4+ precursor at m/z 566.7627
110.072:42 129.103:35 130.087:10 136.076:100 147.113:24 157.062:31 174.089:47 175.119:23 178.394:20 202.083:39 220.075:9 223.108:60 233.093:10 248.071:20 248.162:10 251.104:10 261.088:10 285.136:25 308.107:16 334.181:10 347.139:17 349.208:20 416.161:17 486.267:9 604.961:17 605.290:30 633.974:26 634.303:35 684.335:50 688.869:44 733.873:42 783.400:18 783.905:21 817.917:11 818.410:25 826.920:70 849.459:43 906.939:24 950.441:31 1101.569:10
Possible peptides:
  NSYSC[Carbamidomethyl]SVVHEGLHNH[Carbamidomethyl]HTTK (confidence 30%)
  NSYSC[Carbamidomethyl]SVVHEGLH[Carbamidomethyl]NHHTTK (confidence 30%)
  NSYSC[Carbamidomethyl]SVVH[Carbamidomethyl]EGLHNHHTTK (confidence 5%)
Localization is not certain.
Annotated peaks (top candidate):
110.072 42 imm H
129.103 35 y1-H2O
130.087 10 y1-NH3
136.076 100 imm Y
147.113 24 y1
157.062 31 n/a
174.089 47 a2
175.119 23 n/a
178.394 20 n/a
202.083 39 b2
220.075 9 SC[Carbamidomethyl]-CO internal
223.108 60 SY-CO internal
233.093 10 SY-H2O internal
248.071 20 SC[Carbamidomethyl] internal
248.162 10 y2
251.104 10 SY internal
261.088 10 n/a
285.136 25 n/a
308.107 16 n/a
334.181 10 n/a
347.139 17 b3-H2O
349.208 20 y3
416.161 17 n/a
486.267 9 y4
604.961 17 y15^3+
605.290 30 y15^3+ isotope
633.974 26 y16^3+
634.303 35 y16^3+ isotope
684.335 50 y11^2+
688.869 44 n/a
733.873 42 y12^2+
783.400 18 y13^2+
783.905 21 y13^2+ isotope
817.917 11 y14-H2O^2+
818.410 25 y14-NH3^2+
826.920 70 y14^2+
849.459 43 n/a
906.939 24 y15^2+
950.441 31 y16^2+
1101.569 10 y9

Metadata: Protease for the digest: trypsin. MS instrument: Orbitrap Fusion Lumos | fragmentation: HCD.